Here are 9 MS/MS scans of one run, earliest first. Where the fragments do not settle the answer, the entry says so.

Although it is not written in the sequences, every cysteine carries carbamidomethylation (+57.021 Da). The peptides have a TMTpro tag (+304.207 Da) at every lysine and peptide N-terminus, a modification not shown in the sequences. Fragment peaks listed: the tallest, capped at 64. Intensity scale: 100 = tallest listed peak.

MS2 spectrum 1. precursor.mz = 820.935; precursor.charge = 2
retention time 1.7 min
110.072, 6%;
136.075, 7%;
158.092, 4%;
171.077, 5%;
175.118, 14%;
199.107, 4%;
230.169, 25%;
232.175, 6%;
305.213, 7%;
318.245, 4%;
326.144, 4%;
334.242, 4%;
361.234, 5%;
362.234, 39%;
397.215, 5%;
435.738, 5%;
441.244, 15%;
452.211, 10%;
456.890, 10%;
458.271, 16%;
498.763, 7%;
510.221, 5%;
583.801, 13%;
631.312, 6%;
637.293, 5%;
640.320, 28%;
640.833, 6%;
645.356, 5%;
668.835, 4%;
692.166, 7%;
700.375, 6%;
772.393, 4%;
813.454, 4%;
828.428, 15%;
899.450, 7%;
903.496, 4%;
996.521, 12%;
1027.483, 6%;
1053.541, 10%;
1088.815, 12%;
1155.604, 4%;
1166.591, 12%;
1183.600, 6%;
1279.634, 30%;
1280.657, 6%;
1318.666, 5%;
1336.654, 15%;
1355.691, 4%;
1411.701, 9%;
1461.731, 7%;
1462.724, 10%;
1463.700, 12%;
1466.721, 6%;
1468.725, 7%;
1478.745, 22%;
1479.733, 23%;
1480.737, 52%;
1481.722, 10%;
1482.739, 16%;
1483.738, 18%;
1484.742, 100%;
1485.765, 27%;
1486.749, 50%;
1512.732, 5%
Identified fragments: 175.118: y1 +R | 458.271: y4 +P(ox)GL | 700.375: y7 +NGA | 828.428: y9 +GA | 996.521: y11 +PA | 498.763: y11++ | 1053.541: y12 +G | 1166.591: y13 +P(ox) | 583.801: y13++ | 1279.634: y14 +P(ox) | 640.320: y14++ | 362.234: b1 +G | 645.356: b4 +P(ox)P(ox)G | 1183.600: b11 | 158.092: y1-NH3 | 441.244: y4-NH3 | 1336.654: b13-NH3 | 334.242: a1 | 1155.604: a11 | 452.211: internal P(ox)P(ox)GPA | 305.213: whole tag
Top candidate: GP(ox)P(ox)GPAGANGAP(ox)GLR
Posterior probability: 75%

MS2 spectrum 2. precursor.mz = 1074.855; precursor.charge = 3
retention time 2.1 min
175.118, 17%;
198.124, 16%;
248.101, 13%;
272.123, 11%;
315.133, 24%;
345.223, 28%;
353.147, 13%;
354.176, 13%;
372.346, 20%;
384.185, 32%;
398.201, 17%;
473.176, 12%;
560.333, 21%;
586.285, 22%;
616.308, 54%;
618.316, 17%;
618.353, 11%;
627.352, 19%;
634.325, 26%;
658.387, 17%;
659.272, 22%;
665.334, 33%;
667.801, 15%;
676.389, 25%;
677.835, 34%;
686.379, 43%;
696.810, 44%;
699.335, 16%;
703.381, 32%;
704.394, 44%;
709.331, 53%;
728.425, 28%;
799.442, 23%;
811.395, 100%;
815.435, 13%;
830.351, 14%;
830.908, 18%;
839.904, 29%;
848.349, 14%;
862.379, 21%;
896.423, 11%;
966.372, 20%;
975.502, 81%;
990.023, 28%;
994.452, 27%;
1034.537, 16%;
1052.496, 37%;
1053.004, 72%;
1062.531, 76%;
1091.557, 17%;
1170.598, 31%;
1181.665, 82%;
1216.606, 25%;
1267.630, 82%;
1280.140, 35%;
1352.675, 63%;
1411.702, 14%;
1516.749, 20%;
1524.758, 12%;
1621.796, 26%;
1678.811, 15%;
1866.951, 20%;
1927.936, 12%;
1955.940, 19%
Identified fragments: 175.118: y1 +R | 345.223: y3 +GI | 627.352: y6 +GPQ | 815.435: y8 +ST | 1267.630: y13 | 634.325: y13++ | 677.835: y14++ +S | 1411.702: y15 +G | 1524.758: y16 +P(ox) | 1621.796: y17 +P | 811.395: y17++ | 1678.811: y18 +G | 839.904: y18++ | 1052.496: y23++ | 560.333: b3 +GPT | 704.394: b5 +GS | 975.502: b8 +P(ox)GT | 1062.531: b9 +S | 1216.606: b11 +GP | 1955.940: b20 | 830.908: y18-H2O++ | 686.379: b5-H2O | 676.389: a5 | 1034.537: a9 | 272.123: internal P(ox)GT | 384.185: internal TGPQ | 1053.004: y23++ 13C
Top candidate: GPTGSP(ox)GTSGPP(ox)GSAGPP(ox)GSP(ox)GPQGSTGPQGIR
Posterior probability: 60%
Other candidates: GPTGSP(ox)GTSGPP(ox)GSAGPP(ox)GSPGP(ox)QGSTGPQGIR, 10%
Same sequence; the site is what is uncertain.

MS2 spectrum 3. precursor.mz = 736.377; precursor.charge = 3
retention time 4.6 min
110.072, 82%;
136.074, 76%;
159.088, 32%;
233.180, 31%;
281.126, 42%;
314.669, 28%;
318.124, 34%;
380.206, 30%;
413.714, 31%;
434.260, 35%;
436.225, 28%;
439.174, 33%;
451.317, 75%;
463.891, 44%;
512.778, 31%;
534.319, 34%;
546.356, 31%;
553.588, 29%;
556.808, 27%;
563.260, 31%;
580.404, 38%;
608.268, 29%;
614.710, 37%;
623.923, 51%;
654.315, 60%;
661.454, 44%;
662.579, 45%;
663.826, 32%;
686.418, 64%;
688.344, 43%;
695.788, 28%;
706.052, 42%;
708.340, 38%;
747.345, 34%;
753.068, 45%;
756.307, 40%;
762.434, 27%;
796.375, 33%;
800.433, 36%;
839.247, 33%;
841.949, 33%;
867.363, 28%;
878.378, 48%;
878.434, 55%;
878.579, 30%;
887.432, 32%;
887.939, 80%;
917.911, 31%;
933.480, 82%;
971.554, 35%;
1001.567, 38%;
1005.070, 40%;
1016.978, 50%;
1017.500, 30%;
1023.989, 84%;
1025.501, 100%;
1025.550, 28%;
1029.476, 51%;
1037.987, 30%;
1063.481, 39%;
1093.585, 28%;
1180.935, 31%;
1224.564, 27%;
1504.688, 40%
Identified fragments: 563.260: y4 | 878.378: y6 +WE | 1504.688: y12 | 887.432: y14++ +IR | 434.260: b1 +E | 1001.567: b6 | 318.124: y2-NH3 | 878.434: y14-H2O++ | 686.418: b3-NH3
Top candidate: EIRPNSTVQWEEVCR
Posterior probability: 45%

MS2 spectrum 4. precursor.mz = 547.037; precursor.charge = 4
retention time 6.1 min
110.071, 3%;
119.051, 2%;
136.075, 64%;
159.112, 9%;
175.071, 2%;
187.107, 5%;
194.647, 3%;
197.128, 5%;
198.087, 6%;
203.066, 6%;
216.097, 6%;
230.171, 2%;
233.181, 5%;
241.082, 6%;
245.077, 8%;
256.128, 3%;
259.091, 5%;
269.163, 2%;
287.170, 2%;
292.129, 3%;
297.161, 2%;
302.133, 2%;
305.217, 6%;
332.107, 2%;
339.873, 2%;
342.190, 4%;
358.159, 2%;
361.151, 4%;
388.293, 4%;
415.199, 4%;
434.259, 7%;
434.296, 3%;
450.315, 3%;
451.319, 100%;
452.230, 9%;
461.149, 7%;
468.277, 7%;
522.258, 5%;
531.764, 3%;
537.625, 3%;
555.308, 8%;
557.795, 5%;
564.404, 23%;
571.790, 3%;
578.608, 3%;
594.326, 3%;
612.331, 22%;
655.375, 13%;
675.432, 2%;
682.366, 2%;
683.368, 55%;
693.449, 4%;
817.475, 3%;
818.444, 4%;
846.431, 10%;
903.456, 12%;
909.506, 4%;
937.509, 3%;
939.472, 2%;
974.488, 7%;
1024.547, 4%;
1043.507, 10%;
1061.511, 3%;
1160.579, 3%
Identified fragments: 451.319: y1 +K | 564.404: y2 +L | 693.449: y3 +E | 937.509: y5 +DE | 1024.547: y6 +S | 468.277: b1 +Y | 555.308: b2 +S | 612.331: b3 +G | 683.368: b4 +A | 846.431: b5 +Y | 903.456: b6 +G | 974.488: b7 +A | 1061.511: b8 +S | 1160.579: b9 +V | 434.296: y1-NH3 | 675.432: y3-H2O | 594.326: b3-H2O | 1043.507: b8-H2O | 655.375: a4 | 159.112: internal SV-CO | 175.071: internal SD-CO | 187.107: internal SV | 198.087: internal SGA-H2O | 203.066: internal SD | 216.097: internal SGA | 241.082: internal EE-H2O | 245.077: internal DE | 259.091: internal EE | 292.129: internal GAY | 302.133: internal VSD | 332.107: internal SDE | 461.149: internal SDEE | 136.075: imm. Y | 305.217: whole tag
Top candidate: YSGAYGASVSDEELK as its M+1 isotope
Posterior probability: 99%
Monoisotopic mass: 2183.1243 Da; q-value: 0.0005

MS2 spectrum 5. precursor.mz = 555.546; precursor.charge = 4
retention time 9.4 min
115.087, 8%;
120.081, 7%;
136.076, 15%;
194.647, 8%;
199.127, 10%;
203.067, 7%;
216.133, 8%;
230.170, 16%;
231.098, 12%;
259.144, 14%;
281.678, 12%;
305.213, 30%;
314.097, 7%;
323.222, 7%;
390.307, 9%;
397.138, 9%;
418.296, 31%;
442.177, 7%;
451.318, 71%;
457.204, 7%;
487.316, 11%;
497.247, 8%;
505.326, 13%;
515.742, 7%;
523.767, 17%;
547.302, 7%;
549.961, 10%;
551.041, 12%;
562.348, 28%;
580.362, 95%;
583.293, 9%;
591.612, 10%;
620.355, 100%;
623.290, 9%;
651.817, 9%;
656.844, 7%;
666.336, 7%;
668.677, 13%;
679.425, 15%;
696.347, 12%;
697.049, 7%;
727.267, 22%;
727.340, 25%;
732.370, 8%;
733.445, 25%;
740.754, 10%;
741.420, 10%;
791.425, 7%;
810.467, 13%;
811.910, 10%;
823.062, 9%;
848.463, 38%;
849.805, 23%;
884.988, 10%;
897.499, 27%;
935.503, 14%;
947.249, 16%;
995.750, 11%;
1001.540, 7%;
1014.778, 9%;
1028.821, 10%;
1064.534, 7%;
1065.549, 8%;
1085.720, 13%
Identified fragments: 451.318: y1 +K | 580.362: y2 +E | 679.425: y3 +V | 810.467: y4 +M | 897.499: y5 +S | 418.296: b1 +L | 505.326: b2 +S | 620.355: b3 +D | 733.445: b4 +L | 848.463: b5 +D | 935.503: b6 +S | 1064.534: b7 +E | 562.348: y2-H2O | 281.678: y2-H2O++ | 487.316: b2-H2O | 696.347: b10-NH3++ | 390.307: a1 | 551.041: prec-NH3++++ | 203.067: internal SD | 231.098: internal ET | 305.213: whole tag
Top candidate: LSDLDSETRSMVEK as its M+1 isotope
Posterior probability: 90%
Monoisotopic mass: 2217.1808 Da; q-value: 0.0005

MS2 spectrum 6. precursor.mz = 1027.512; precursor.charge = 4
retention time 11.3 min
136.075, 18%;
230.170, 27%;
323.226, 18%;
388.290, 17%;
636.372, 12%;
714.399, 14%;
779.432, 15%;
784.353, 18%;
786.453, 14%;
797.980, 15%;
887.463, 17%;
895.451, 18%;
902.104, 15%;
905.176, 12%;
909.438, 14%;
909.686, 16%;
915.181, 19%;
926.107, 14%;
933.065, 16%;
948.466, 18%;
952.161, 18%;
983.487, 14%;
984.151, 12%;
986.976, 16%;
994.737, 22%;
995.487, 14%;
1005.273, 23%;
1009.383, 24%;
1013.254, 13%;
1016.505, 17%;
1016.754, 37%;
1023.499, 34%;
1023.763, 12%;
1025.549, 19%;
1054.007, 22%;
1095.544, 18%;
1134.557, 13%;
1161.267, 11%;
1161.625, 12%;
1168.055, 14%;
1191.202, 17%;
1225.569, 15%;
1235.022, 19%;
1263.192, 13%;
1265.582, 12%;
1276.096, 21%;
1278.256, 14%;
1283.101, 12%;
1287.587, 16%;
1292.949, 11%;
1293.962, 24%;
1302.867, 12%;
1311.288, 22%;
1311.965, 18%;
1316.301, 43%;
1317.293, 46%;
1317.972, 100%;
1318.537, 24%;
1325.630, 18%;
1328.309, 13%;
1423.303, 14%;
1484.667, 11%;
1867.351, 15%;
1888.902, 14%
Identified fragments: 714.399: y6++ | 902.104: y16+++ | 1161.625: b7 | 1054.007: b14++ | 1168.055: b16++ +LD | 1276.096: b18++ +TD | 136.075: imm. Y
Top candidate: LMQQLQDLEECREELDTDEYEETKK with a sodium ion in place of a proton (+21.982 Da); the site is not settled
Posterior probability: 40%

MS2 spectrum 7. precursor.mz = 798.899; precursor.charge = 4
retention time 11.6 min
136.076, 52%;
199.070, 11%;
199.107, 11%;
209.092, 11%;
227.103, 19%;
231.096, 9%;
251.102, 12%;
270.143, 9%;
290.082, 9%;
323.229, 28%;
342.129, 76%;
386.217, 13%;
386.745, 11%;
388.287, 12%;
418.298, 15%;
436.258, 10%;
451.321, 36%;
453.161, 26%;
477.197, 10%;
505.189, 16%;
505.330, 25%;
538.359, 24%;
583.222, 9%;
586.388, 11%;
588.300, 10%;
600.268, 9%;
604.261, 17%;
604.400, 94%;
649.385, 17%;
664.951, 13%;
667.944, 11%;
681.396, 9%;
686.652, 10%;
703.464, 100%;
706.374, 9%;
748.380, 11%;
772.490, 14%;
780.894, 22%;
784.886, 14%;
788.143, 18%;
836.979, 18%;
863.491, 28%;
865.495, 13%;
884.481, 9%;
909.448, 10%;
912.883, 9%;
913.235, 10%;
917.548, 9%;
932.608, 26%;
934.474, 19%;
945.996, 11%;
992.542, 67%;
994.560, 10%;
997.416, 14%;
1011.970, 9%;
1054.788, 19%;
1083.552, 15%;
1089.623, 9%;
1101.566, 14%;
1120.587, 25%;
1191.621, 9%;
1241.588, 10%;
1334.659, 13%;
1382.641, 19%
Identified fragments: 451.321: y1 +K | 538.359: y2 +S | 649.385: y3 +E(-h2o) | 505.330: b2 +VT | 604.400: b3 +V | 703.464: b4 +V | 863.491: b5 +C | 992.542: b6 +E | 934.474: y6-NH3 | 1382.641: y10-NH3 | 586.388: b3-H2O | 342.129: internal PED | 604.261: internal PEDYV | 136.076: imm. Y
Top candidate: VTVVCEPEDYVVVSTEMQSSE(-h2o)SK
Posterior probability: 15%
Other candidates: VTVVCEPEDYVVVSTEMQS(-h2o)SESK, 10%; VTVVCEPEDYVVVSTEMQSS(-h2o)ESK, 10%
Same sequence; the site is what is uncertain.

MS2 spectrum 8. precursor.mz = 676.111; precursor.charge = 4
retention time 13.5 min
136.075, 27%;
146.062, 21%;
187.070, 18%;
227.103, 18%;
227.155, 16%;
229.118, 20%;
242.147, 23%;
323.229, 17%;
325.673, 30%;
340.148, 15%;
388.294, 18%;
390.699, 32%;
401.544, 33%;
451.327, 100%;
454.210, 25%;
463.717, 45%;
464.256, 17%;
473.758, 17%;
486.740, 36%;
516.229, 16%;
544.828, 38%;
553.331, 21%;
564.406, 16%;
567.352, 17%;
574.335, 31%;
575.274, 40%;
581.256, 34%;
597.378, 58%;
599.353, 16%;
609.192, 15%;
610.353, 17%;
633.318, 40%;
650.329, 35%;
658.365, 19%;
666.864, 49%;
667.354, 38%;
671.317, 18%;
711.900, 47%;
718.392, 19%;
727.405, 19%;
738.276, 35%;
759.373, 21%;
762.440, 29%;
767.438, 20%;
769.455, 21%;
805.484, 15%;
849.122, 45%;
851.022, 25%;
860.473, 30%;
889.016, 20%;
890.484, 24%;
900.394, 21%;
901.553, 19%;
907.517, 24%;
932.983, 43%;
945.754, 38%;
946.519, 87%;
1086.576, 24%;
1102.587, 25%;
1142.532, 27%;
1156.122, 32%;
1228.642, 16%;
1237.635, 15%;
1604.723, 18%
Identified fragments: 451.327: y1 +K | 718.392: y10++ | 650.329: b3 +ETD
Top candidate: ETDQM(ox)LQVLQESLGELDK as its M+1 isotope
Posterior probability: 25%

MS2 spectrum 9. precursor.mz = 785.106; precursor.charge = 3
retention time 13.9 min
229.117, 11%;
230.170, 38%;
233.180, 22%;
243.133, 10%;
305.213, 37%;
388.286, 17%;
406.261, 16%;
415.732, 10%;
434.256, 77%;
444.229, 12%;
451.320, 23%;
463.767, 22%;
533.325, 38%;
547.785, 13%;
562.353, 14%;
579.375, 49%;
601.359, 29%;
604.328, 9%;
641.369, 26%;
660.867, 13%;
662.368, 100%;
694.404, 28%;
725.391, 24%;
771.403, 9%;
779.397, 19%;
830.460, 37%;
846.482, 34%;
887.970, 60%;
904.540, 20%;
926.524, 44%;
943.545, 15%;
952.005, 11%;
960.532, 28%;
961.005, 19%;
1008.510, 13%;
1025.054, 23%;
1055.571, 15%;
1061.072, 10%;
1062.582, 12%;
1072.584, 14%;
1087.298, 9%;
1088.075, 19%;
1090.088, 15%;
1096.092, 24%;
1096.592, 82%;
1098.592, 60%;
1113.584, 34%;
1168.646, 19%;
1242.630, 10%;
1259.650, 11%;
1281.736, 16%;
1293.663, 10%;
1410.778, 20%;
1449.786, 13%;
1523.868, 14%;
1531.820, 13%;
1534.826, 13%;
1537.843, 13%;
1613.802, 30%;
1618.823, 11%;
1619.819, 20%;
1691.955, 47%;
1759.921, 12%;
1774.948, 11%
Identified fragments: 451.320: y1 +K | 579.375: y2 +Q | 926.524: y5 +PID(na) | 463.767: y5++ | 1055.571: y6 +E | 1168.646: y7 +L | 1281.736: y8 +L | 641.369: y8++ | 1410.778: y9 +E | 1523.868: y10 +L | 1691.955: y12 +PA | 846.482: y12++ | 960.532: y14++ +VE | 434.256: b1 +E | 533.325: b2 +V | 662.368: b3 +E | 830.460: b5 +PA | 943.545: b6 +L | 1072.584: b7 +E | 1774.948: b13 | 562.353: y2-NH3 | 406.261: a1 | 229.117: internal VE | 243.133: internal LE | 305.213: whole tag
Top candidate: EVEPALELLEPIDQK and a sodium ion in place of a proton (+21.982 Da), position not fixed by the fragments
Posterior probability: 90%

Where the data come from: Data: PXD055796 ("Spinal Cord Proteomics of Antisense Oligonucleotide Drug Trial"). The sample material stems from Homo sapiens. Experimental condition: run type: fraction series; material: spinal cord tissue; extract: high-pH reversed-phase peptide fraction; fraction: 60. Digestion was done with trypsin. Spectra were acquired by HCD fragmentation; the instrument was Orbitrap Astral.